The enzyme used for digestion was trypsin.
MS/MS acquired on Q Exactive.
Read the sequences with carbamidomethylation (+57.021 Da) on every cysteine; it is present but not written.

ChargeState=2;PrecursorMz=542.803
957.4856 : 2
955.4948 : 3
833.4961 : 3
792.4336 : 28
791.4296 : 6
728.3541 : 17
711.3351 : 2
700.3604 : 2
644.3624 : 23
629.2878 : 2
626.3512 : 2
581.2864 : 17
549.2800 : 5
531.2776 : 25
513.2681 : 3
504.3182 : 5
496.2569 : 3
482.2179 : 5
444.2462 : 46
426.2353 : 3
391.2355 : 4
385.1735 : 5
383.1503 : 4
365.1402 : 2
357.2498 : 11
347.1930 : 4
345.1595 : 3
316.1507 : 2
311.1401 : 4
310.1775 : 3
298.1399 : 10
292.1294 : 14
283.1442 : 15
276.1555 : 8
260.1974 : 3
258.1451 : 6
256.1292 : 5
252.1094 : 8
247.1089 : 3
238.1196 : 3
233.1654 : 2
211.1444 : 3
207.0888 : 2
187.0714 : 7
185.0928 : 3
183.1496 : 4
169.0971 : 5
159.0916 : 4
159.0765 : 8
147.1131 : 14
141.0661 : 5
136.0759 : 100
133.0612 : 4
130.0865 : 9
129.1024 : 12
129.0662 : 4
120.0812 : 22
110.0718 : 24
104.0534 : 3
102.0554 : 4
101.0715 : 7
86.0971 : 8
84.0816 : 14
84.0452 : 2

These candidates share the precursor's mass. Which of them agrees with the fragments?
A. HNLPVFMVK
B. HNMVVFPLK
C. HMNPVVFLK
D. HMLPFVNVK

B, namely HNMVVFPLK.

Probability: 0.99
Identified fragments:
84.0816: K-NH3 immonium
86.0971: L/I immonium
104.0534: M immonium
110.0718: H immonium
120.0812: F immonium
129.1024: y1-H2O
130.0865: y1-NH3
147.1131: y1
252.1094: b2
260.1974: y2
345.1595: int(NMV)
357.2498: y3
365.1402: b3-H2O
383.1503: b3
482.2179: b4
504.3182: y4
581.2864: b5
700.3604: a6
711.3351: b6-NH3
728.3541: b6
833.4961: y7
Apparently also in the isolation window: GAYFLSPAEK, 2+, precursor 541.78. Ions: b2 129.0662, y2 276.1555, b3 292.1294, y3 347.1930, y4 444.2462, y5 531.2776, y6 644.3624, y7 791.4296